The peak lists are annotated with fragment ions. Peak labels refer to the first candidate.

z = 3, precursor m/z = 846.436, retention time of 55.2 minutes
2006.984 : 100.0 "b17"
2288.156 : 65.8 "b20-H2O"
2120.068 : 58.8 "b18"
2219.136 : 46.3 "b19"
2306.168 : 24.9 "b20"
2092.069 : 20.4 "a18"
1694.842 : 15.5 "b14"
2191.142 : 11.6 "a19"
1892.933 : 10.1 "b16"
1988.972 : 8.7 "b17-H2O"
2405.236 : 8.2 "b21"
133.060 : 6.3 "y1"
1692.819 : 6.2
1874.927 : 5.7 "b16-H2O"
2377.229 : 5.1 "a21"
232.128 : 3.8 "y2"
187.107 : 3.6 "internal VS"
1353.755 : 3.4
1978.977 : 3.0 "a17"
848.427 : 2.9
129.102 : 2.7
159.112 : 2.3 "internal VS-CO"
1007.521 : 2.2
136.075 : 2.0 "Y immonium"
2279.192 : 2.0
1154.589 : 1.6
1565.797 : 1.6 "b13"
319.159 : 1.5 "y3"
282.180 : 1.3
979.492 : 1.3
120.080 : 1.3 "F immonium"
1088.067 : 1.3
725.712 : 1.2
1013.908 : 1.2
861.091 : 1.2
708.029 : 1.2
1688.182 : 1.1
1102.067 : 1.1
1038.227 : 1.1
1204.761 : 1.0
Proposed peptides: {"DSSDIRSKRPFYIEPTNIVSVN": "90%"}
Modifications: none
Molecular formula: C111H177N31O37
Monoisotopic mass: 2536.2922 Da
Matched intensity: 92%
Cleavages seen: 8 of 21
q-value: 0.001
Protein match: Neutral amino acid transporter 9 (SLC38A9, A0A3Q1MJ94)
Organism: Bos taurus
Observed mass: 2536.286 Da
Order not shown by the fragments: D1-I13, P15-T16

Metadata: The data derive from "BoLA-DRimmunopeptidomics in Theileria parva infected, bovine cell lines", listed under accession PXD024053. Sample organism: Bos taurus. No protease was used to prepare these peptides.